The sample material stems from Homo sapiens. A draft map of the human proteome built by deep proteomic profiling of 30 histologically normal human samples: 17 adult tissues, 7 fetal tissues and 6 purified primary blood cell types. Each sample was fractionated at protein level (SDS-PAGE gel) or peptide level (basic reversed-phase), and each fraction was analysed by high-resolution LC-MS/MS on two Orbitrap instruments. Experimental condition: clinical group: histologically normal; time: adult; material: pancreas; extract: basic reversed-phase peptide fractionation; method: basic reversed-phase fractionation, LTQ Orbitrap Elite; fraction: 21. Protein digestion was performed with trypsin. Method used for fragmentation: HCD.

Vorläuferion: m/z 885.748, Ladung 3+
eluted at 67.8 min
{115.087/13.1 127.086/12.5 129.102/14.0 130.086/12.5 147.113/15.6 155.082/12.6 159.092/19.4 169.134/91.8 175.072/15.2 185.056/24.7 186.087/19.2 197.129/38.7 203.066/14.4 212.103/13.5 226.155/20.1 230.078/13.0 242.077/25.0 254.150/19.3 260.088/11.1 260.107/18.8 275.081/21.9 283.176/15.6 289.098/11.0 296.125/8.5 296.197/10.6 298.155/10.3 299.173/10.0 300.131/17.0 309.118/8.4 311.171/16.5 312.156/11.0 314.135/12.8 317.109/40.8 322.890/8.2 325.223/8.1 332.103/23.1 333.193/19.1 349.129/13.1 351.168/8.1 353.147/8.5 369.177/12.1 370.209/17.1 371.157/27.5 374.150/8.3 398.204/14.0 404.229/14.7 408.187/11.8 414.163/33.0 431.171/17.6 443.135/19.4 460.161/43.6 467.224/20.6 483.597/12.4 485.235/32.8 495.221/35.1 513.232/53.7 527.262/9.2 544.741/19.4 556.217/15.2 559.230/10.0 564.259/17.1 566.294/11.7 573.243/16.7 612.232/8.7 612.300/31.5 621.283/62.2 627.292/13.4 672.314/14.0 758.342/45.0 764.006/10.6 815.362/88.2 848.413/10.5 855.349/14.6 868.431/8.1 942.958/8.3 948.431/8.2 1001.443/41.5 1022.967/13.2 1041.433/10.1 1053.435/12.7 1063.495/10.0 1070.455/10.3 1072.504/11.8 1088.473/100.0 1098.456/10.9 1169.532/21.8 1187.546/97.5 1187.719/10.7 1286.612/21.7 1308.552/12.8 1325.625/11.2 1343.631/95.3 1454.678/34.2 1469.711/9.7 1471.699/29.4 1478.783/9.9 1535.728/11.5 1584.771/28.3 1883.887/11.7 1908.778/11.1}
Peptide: DSGGPVVC[Carbamidomethyl]NGQLQGVVSWGHGC[Carbamidomethyl]AWK 99%
Mods: carbamidomethylation on C8 and carbamidomethylation on C22
Elemental formula: C114H171N35O35S2
Protein's organism: Homo sapiens
Explained peaks: y1 (147.11), y2 (333.19), y3 (404.23), y4 (564.26), y5 (621.28), y6 (758.34), y7 (815.36), y7++ (408.19), y8 (1001.44), y9 (1088.47), y9++ (544.74), y10 (1187.55), y11 (1286.61), y12 (1343.63), y12++ (672.31), y13 (1471.70), y14 (1584.77), y17 (1883.89), b2 (203.07), b3 (260.09), b4 (317.11), b5 (414.16), b6 (513.23), b7 (612.30), y1-H2O (129.10), y1-NH3 (130.09), y6-NH3++ (371.16), y9-H2O (1070.46), y10-H2O (1169.53), y12-H2O (1325.63), y15-NH3++ (848.41), y19-NH3++ (1063.50), b2-H2O (185.06), b3-H2O (242.08), b6-H2O (495.22), b11-H2O (1053.44), a2 (175.07), a6 (485.24), internal GP-CO (127.09), internal GP (155.08), internal PV-CO (169.13), internal GQ (186.09), internal PV (197.13), internal GGP (212.10), internal GPV (254.15), internal VC[Carbamidomethyl] (260.11), internal C[Carbamidomethyl]N (275.08), internal GC[Carbamidomethyl]A (289.10), internal PVV (296.20), internal GQL (299.17), internal NGQ (300.13), internal GGPV (311.17), internal C[Carbamidomethyl]NG (332.10), internal QLQ (370.21), internal VC[Carbamidomethyl]N (374.15), internal VC[Carbamidomethyl]NG (431.17), internal C[Carbamidomethyl]NGQ (460.16), internal PVVC[Carbamidomethyl]NG (627.29), immonium W (159.09)